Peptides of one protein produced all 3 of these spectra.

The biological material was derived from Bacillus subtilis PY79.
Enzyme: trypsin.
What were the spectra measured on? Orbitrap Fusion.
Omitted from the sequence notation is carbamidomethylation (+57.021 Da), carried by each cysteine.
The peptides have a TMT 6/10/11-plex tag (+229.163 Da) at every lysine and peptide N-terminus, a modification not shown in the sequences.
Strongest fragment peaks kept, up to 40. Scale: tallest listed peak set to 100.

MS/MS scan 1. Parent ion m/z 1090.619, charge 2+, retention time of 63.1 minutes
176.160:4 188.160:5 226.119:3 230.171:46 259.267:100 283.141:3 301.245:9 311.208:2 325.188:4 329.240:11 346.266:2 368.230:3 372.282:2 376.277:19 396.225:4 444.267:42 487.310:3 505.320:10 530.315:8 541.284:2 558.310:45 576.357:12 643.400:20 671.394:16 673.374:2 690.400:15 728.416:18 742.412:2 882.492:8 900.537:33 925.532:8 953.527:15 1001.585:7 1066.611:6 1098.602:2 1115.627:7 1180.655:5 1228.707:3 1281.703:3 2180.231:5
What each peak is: 376.277 y1, 505.320 y2, 576.357 y3, 690.400 y4, 900.537 y6, 1001.585 y7, 1115.627 y8, 1228.707 y9, 329.240 b1, 487.310 y2-H2O, 673.374 y4-NH3, 1098.602 y8-NH3, 301.245 a1, 226.119 int PGA, 283.141 int GPGA, 325.188 int PIN, 396.225 int PINA, 230.171 cleaved tag
Plausible peptides: {"VNNIGPGAINTPINAEK": 0.90}

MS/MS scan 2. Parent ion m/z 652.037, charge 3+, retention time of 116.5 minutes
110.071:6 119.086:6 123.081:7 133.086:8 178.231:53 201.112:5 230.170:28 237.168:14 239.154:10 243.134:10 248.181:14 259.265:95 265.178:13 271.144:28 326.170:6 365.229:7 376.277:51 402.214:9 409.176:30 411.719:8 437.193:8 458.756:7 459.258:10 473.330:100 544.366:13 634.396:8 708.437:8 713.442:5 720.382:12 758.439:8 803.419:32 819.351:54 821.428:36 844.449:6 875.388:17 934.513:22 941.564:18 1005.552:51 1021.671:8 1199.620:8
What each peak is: 376.277 y1, 473.330 y2, 237.168 y2++, 544.366 y3, 720.382 b4, 821.428 b5, 934.513 b6, 1005.552 b7, 803.419 b5-H2O, 230.170 cleaved tag
Plausible peptides: {"LM[Oxidation]TETLALEYAPK": 0.99}

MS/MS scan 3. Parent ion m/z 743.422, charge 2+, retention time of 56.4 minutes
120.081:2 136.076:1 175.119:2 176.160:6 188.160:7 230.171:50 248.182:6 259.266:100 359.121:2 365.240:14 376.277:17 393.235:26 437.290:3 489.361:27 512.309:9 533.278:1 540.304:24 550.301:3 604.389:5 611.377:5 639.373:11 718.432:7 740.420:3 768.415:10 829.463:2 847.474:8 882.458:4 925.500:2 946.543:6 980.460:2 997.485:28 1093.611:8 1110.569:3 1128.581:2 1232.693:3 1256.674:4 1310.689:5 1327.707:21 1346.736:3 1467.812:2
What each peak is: 376.277 y1, 489.361 y2, 604.389 y3, 718.432 y4, 847.474 y5, 946.543 y6, 1093.611 y7, 393.235 b1, 540.304 b2, 639.373 b3, 768.415 b4, 882.458 b5, 997.485 b6, 1110.569 b7, 829.463 y5-H2O, 980.460 b6-NH3, 365.240 a1, 512.309 a2, 611.377 a3, 740.420 a4, 359.121 int END, 120.081 F immonium, 136.076 Y immonium, 230.171 cleaved tag
Plausible peptides: {"YFVENDIK": 0.99}

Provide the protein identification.
Glucose 1-dehydrogenase (gdh, P12310).

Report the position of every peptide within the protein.
YFVENDIK (130-137), LMTETLALEYAPK (167-179), VNNIGPGAINTPINAEK (183-199).

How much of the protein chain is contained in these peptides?
The peptides cover 38 of the 261 residues, i.e. 15%.